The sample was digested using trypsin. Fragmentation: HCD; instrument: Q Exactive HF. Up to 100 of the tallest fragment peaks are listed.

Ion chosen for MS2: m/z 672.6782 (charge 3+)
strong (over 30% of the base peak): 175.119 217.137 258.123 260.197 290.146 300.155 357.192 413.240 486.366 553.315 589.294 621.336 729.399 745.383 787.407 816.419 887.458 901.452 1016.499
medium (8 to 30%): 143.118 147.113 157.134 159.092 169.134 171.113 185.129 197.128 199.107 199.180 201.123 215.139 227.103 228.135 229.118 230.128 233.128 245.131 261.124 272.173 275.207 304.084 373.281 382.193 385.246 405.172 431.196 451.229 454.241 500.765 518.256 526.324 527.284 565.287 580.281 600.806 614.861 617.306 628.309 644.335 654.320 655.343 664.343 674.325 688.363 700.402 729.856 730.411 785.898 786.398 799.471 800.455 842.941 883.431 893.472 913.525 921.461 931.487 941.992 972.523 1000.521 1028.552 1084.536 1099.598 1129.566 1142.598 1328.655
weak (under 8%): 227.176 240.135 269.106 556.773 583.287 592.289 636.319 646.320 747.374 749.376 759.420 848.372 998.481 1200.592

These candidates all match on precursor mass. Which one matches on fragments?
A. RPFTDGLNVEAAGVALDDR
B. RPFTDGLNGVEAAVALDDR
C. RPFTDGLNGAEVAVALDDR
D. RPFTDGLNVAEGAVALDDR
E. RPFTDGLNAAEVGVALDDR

Pick A, RPFTDGLNVEAAGVALDDR. Matched b and y fragment ions: 24 for A, 13 for B, 13 for C, 19 for D and 15 for E.

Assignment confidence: 99%
Peaks accounted for: 143.118: int(GL-CO), 157.134: int(AL-CO), 171.113: int(GL), 175.119: y1, 185.129: int(AL), 201.123: int(VE-CO), 228.135: int(LN), 229.118: int(VE), 290.146: y2, 300.155: b5-H2O^2+, 405.172: y3, 451.229: b8^2+, 500.765: b9^2+, 518.256: y4, 556.773: b10-NH3^2+, 565.287: b10^2+, 589.294: y5, 592.289: b11-NH3^2+, 600.806: b11^2+, 617.306: b5, 636.319: b12^2+, 674.325: b6, 688.363: y6, 745.383: y7, 759.420: a7, 787.407: b7, 816.419: y8, 883.431: b8-H2O, 887.458: y9, 901.452: b8, 921.461: b18^2+, 972.523: a9, 998.481: y10-H2O, 1000.521: b9, 1016.499: y10, 1129.566: b10, 1200.592: b11, 1328.655: b13